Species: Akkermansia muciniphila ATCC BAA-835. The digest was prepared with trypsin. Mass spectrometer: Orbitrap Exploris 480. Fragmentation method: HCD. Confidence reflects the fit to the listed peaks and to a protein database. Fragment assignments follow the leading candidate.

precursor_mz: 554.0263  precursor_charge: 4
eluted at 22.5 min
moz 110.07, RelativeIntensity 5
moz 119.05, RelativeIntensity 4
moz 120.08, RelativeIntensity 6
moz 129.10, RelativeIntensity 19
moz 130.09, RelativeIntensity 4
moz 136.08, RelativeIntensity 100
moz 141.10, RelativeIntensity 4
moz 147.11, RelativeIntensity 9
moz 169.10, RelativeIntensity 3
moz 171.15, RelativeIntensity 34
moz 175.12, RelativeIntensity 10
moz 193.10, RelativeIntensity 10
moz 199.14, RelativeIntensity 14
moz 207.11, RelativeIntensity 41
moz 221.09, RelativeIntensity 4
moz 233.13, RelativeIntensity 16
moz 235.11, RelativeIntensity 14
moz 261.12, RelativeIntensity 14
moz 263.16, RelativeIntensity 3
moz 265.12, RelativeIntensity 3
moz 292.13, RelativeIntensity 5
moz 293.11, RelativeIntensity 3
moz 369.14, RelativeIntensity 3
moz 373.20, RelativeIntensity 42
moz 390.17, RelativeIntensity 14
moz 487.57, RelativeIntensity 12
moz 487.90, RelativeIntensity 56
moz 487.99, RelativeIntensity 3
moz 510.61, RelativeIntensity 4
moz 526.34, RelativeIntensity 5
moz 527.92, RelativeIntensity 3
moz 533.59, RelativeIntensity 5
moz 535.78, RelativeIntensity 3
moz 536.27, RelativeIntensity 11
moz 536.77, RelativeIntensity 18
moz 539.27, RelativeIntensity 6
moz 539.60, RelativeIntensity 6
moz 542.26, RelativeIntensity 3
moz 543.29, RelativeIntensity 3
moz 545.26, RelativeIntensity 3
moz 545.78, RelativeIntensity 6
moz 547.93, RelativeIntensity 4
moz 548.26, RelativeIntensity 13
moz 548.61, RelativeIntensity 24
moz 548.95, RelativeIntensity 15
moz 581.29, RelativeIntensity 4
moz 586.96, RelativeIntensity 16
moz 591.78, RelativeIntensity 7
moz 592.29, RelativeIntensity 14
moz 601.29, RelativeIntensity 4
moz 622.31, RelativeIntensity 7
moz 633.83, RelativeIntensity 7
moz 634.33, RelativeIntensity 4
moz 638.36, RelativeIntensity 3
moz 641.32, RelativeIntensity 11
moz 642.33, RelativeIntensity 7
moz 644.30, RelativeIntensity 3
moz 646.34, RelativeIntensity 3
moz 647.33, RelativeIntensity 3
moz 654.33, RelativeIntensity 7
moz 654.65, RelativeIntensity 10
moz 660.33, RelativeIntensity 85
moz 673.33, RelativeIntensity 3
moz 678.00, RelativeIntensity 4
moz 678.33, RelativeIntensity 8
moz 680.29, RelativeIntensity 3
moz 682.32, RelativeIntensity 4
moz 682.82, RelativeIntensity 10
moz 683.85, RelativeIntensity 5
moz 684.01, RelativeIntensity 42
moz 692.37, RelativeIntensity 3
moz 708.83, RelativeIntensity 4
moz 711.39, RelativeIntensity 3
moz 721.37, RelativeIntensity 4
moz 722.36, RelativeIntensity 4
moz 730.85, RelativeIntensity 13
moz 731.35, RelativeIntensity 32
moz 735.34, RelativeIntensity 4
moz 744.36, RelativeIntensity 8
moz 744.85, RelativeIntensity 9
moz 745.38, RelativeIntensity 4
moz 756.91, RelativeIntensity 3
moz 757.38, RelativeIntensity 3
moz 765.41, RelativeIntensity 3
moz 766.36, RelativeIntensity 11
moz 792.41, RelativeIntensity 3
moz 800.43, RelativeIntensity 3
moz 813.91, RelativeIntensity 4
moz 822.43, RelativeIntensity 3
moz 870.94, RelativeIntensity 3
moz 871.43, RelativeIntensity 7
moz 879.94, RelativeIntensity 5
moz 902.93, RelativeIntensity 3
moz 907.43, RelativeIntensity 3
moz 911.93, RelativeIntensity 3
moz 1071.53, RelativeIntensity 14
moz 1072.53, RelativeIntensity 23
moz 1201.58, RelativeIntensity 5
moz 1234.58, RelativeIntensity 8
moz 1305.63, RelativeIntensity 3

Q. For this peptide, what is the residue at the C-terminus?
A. R (arginine).

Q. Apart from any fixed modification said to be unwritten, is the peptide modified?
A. None to report.

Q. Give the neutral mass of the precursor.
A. Evaluating 4 × (m/z − 1.00728) gives 2212.076 Da.

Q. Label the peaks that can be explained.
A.
110.07  immonium H
120.08  immonium F
130.09  y3^3
136.08  immonium Y
175.12  y1
193.10  int(GY-CO)
207.11  a2
221.09  int(GY)
235.11  b2
263.16  y4^2
292.13  b3
373.20  y6^2
510.61  y13^3
535.78  y9^2
586.96  y15^3
633.83  y11-NH3^2
641.32  y16^3
642.33  y11^2
660.33  y17^3
684.01  y18^3
745.38  y6
765.41  y13^2
813.91  y14-NH3^2
822.43  y14^2
870.94  y15-H2O^2
871.43  y15-NH3^2
879.94  y15^2

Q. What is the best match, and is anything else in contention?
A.
#1 YAGYDNFVGRPLDGYHGRR (good)

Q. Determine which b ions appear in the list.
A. b2 and b3.

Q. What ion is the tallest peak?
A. Identity of m/z 136.08: immonium Y - the immonium ion of tyrosine.

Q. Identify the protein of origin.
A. D-alanyl-D-alanine dipeptidase (Amuc_1627, B2UM03), residues 56 to 74.